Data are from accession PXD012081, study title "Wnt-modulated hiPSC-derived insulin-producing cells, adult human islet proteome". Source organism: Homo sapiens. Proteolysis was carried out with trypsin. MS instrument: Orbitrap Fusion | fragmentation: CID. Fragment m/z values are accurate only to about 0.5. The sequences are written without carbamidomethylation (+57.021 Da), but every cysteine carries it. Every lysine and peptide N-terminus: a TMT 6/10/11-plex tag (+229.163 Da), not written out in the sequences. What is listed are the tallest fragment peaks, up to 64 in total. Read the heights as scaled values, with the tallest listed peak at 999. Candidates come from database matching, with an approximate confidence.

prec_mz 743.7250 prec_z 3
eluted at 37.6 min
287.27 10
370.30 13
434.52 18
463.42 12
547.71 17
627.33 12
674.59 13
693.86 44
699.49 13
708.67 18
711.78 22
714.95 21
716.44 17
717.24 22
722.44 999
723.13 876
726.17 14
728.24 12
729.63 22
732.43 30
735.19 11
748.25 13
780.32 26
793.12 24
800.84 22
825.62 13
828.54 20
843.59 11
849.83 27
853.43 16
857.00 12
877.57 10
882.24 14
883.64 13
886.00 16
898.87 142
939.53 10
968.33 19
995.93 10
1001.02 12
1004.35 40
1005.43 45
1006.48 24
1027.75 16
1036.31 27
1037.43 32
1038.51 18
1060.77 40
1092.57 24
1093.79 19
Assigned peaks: b13++ (722.44); y20++ (898.87); b7-NH3+ (1005.43); y19++ (849.83); b7-NH3+ isotope (1006.48)
Proposed sequence: GM(ox)PPPLR(me2)GGPGGPGGPGGPMGR - 0.75